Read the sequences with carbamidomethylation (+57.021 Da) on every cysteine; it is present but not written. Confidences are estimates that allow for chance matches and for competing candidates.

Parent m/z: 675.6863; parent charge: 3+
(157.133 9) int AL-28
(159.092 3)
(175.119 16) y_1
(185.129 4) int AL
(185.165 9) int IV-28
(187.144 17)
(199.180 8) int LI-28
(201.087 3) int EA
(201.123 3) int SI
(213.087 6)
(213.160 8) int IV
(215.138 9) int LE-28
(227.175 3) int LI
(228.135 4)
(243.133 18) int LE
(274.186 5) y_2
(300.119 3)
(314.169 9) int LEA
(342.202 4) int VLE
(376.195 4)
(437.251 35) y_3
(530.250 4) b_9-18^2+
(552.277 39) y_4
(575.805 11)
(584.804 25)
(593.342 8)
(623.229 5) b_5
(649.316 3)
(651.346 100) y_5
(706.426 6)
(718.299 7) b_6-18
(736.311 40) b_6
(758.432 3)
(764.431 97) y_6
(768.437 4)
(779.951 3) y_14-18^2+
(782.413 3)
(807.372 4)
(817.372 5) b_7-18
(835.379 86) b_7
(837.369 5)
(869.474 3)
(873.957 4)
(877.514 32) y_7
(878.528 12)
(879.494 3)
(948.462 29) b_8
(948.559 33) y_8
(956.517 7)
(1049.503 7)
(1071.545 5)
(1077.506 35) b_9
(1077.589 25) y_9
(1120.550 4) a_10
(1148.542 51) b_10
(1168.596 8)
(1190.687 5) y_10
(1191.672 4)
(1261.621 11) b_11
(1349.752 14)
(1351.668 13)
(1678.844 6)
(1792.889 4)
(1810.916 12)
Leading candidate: KCCSSIVLEALIVDYVR - almost certain, 99%
Mods: only the fixed ones
Chemical formula: C88H149N23O27S2
Matched intensity: 78%
Cleavages seen: 12 of 16
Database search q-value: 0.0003
Precursor neutral mass: 2024.037 Da
Order taken from the database: K1-S5

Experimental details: Sample from Arabidopsis thaliana. Proximity labeling (TurboID) was used to identify proteins near the glutaredoxin-like protein ROXY9/CEPD in Arabidopsis roots, to understand how CEPDs activate nitrogen starvation response genes through TGA1/TGA4 transcription factors. Roots from UBQ10:HA2-TurboID-ROXY9 lines (cepd quadruple mutant background) and a UBQ10:HA2-TurboID control line, grown under full-nutrition or full-to-low nitrogen transfer regimes, were biotin-labeled in 4 independent experiments. Conditions of this sample: strain: Col-0; material: root; treatment: biotin 150 µM, 1 h; extract: streptavidin pull-down of biotinylated proteins. Protein digestion was performed with trypsin. Mass spectrometer used: Q Exactive HF. Charge deconvolution was applied to those fragments whose charge was readable.